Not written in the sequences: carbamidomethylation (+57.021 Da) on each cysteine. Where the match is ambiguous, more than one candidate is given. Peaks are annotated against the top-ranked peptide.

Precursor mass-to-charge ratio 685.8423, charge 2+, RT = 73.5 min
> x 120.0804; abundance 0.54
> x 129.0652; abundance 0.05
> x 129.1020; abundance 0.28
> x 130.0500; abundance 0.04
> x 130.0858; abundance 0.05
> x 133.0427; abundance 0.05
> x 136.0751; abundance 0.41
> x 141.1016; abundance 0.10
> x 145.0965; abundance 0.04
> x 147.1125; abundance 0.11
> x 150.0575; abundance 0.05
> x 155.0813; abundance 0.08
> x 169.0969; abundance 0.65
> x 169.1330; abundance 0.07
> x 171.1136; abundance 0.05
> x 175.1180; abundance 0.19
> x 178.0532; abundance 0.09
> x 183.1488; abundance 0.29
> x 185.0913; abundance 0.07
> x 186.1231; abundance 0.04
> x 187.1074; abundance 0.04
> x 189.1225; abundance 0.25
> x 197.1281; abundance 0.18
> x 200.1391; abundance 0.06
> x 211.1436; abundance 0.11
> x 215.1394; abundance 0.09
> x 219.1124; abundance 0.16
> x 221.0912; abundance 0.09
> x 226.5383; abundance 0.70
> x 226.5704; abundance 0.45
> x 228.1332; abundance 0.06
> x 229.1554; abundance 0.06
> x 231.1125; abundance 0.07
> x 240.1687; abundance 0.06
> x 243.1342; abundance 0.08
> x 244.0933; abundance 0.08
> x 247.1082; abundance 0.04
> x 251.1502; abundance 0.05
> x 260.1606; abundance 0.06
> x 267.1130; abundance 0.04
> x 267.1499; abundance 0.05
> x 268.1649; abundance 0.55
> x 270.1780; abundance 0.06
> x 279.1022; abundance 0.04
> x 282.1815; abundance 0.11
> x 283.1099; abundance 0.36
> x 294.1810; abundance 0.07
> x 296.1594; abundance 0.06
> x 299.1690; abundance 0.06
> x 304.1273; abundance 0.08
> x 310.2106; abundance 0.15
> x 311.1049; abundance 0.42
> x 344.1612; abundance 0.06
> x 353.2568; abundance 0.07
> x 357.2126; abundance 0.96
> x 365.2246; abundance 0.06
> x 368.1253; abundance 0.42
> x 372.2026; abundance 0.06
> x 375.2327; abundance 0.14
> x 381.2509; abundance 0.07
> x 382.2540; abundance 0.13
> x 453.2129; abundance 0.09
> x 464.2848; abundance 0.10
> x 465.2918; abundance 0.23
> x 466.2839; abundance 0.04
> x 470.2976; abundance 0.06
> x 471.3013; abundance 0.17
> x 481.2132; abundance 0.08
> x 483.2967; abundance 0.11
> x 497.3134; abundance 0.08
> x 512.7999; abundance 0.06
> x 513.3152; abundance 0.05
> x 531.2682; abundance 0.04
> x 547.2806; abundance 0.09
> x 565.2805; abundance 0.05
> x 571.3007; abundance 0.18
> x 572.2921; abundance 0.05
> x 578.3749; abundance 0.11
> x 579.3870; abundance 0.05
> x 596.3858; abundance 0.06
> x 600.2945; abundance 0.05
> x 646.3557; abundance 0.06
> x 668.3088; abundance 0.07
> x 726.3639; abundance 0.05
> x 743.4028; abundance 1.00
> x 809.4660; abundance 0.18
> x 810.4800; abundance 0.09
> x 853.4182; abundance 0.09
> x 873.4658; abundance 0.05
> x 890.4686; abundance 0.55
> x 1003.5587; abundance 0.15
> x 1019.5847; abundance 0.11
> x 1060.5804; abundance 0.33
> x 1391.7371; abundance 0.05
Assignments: 120.0804 (immonium F); 136.0751 (immonium Y); 175.1180 (y1); 247.1082 (b2-CH4SO); 283.1099 (a2); 304.1273 (b3-CH4SO); 311.1049 (b2); 368.1253 (b3); 372.2026 (y7^2+); 375.2327 (y3); 453.2129 (a4); 481.2132 (b4); 547.2806 (y5); 646.3557 (y6); 743.4028 (y7); 890.4686 (y8); 1003.5587 (y9); 1060.5804 (y10)
Peptide matches:
  M(ox)YGLFPVGDTVR - confident, 99%
Elemental formula: C62H95N15O18S
Monoisotopic mass: 1369.6700 Da
Mass error: +0.0 ppm
Matched intensity: 35%
Source protein: Family 4 glycosyl hydrolase, alpha-galactosidase/6-phospho-beta-glucosidase (Ferpe_1126, H9UCI4)
Position in protein: 254-265
Species: Fervidobacterium pennivorans
Observed mass: 1369.670 Da

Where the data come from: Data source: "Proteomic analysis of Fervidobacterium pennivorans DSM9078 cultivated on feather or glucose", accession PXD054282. Taxonomy: Fervidobacterium pennivorans DSM 9078. The sample: strain: DSM 9078; genome: CP003260. Enzyme: trypsin. The experiment used Orbitrap Exploris 480 as its mass spectrometer.